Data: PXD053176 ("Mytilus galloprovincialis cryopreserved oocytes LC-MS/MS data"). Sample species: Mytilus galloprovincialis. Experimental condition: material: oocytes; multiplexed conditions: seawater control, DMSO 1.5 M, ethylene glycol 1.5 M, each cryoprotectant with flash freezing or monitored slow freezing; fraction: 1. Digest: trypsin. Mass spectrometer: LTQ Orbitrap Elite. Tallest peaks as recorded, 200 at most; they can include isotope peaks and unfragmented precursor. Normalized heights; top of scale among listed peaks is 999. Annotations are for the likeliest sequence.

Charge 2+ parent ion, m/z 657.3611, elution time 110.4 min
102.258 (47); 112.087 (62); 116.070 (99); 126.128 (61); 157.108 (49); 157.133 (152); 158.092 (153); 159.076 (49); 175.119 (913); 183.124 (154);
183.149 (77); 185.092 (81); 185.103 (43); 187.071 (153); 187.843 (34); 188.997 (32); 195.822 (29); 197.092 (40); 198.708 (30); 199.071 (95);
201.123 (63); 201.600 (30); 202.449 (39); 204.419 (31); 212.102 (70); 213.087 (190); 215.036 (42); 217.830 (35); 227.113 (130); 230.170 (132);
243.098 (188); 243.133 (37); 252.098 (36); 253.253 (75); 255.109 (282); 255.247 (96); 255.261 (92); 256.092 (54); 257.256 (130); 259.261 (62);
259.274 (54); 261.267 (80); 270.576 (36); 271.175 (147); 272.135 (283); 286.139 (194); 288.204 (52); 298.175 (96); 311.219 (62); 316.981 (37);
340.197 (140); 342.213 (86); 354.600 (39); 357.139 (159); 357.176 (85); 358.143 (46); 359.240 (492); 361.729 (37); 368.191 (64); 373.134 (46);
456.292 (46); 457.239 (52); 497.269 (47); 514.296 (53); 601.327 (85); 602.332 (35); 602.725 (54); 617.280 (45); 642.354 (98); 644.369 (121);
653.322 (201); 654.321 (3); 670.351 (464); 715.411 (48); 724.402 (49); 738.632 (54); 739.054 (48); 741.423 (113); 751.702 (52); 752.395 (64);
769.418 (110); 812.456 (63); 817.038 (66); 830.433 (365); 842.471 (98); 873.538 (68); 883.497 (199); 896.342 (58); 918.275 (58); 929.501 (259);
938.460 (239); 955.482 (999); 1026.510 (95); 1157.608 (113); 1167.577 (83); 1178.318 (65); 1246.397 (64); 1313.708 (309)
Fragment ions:
* 175.119 = y1
* 288.204 = y2
* 359.240 = y3
* 644.369 = y6
* 830.433 = y8
* 929.501 = y9
* 1157.608 = y11
* 272.135 = b2
* 670.351 = b6
* 769.418 = b7
* 955.482 = b9
* 1026.510 = b10
* 157.108 = y1-H2O
* 158.092 = y1-NH3
* 271.175 = y2-NH3
* 342.213 = y3-NH3
* 457.239 = y4-NH3
* 255.109 = b2-NH3
* 368.191 = b3-NH3
* 653.322 = b6-NH3
* 752.395 = b7-NH3
* 938.460 = b9-NH3
* 642.354 = a6
* 741.423 = a7
* 1313.708 = precursor
* 159.076 = int(GE-CO)
* 187.071 = int(GE)
* 286.139 = int(VGE)
* 357.176 = int(GEVA)
* 112.087 = imm(R-NH3)
* 126.128 = reporter ion
* 654.321 = b6-NH3 isotope
Hits:
- RDIVGEVADAIR (almost certain)
Chemical formula: C55H96N18O19
Calculated monoisotopic mass: 1312.7099 Da
Intensity explained: 59%
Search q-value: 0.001
Observed mass: 1312.708 Da
Residues whose order the peaks leave open: G5-E6, A8-D9